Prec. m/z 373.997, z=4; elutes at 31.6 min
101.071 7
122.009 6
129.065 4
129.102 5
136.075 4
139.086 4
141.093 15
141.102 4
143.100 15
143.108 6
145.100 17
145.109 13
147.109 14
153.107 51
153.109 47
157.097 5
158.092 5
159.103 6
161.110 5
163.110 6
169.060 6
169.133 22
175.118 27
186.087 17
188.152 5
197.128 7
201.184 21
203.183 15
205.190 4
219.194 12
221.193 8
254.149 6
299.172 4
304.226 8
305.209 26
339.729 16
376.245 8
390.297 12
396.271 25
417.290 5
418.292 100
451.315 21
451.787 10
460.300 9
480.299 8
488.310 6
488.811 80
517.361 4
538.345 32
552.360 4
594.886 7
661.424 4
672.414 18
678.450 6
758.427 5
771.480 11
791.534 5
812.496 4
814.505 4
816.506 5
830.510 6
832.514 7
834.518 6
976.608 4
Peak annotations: immonium Q at 101.071 | internal VG-CO at 129.102 | internal VG at 157.097 | y1-NH3 at 158.092 | y1 at 175.118 | internal GQ at 186.087 | whole tag at 305.209 | y3++ at 339.729 | a1 at 390.297 | y4++ at 396.271 | b1 at 418.292 | y5-NH3++ at 451.787 | y5++ at 460.300 | y6-NH3++ at 480.299 | y6++ at 488.811 | b2 at 517.361 | y7++ at 538.345 | y3-NH3 at 661.424 | y3 at 678.450 | y4 at 791.534 | y6 at 976.608
Rank 1: [iTRAQ8plex]-LVGQIAK[iTRAQ8plex]R
Confidence: strong
Alternatives: none
Mods: an iTRAQ 8-plex tag on the N-terminus and an iTRAQ 8-plex tag on K7; Calculated monoisotopic mass: 1491.9711 Da; Explained intensity: 48%; Observed mass: 1491.959 Da

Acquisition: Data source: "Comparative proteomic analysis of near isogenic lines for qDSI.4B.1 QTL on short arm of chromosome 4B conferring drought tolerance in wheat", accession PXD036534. Organism of origin: Triticum aestivum. The proteins had been digested by trypsin. Recorded on Q Exactive HF.